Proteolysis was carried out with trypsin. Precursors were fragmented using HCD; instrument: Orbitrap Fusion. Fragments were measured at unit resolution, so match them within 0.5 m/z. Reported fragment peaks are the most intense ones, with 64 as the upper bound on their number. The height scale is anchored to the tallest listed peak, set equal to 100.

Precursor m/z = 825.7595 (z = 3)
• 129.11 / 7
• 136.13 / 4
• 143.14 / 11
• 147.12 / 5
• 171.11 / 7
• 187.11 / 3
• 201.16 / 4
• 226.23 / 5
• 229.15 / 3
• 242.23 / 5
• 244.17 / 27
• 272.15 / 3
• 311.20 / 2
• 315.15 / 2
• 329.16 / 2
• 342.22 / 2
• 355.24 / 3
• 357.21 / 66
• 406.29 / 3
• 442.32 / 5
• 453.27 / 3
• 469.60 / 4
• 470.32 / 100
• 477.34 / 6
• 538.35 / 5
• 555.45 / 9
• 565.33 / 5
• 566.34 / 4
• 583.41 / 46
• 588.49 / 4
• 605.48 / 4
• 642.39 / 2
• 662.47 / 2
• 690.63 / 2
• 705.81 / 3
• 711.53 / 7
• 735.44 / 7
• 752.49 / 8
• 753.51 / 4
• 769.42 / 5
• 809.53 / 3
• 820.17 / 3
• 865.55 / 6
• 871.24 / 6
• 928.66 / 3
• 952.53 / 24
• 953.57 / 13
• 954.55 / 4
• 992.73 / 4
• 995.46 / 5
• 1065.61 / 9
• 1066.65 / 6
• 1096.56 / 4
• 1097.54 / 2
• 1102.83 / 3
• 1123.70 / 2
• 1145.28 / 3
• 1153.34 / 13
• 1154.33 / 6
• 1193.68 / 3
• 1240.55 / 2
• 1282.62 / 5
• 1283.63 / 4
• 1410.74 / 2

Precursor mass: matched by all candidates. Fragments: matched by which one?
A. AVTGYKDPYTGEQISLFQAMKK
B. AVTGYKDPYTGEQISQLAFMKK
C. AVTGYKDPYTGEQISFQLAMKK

Option A: AVTGYKDPYTGEQISLFQAMKK. In terms of matched b and y ions, the counts are 24 for A, 21 for B and 22 for C.

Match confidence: 0.99
Peak annotations: 129.11 y1-H2O | 136.13 Y immonium | 143.14 a2 | 147.12 y1 | 171.11 b2 | 244.17 a3 | 272.15 b3 | 329.16 b4 | 406.29 y3 | 477.34 y4 | 605.48 y5 | 690.63 y12²⁺ | 705.81 b13²⁺ | 752.49 y6 | 753.51 y6 M+1 | 865.55 y7 | 928.66 y16²⁺ | 952.53 y8 | 953.57 y8 M+1 | 992.73 y17²⁺ | 995.46 b9 | 1065.61 y9 | 1066.65 y9 M+1 | 1096.56 b10 | 1097.54 b10 M+1 | 1153.34 y20²⁺ | 1193.68 y10 | 1282.62 b12 | 1283.63 b12 M+1 | 1410.74 b13